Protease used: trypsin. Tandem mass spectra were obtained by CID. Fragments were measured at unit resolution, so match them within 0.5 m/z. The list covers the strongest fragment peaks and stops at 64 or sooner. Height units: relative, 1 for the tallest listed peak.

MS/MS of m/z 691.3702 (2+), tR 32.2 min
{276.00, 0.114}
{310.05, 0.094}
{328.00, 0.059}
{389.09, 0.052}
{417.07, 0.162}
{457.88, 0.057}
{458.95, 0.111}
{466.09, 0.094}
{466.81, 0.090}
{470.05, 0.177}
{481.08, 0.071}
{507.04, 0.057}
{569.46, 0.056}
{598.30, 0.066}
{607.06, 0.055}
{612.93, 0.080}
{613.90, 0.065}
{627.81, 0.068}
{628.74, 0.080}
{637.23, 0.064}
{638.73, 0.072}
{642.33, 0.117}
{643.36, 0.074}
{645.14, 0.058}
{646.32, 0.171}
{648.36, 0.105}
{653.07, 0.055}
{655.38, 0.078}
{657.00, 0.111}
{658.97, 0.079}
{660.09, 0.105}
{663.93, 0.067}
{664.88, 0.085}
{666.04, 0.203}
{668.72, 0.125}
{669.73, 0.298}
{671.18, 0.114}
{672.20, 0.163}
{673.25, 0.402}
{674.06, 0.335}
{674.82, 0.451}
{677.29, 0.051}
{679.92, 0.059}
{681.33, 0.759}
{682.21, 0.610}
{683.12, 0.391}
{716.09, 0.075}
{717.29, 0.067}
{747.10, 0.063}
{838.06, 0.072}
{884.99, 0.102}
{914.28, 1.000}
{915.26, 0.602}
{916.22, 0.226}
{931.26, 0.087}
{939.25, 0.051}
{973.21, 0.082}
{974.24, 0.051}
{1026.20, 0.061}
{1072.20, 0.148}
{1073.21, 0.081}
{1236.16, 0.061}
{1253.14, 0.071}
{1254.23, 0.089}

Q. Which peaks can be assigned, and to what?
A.
310.05	y2
648.36	y6-18

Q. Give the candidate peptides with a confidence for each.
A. KGGLSTGDVSAVYK (0.99)

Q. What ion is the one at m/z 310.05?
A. The ion at m/z 310.05 is y2, corresponding to the last 2 residues (YK), charge 1+.

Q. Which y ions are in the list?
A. y2.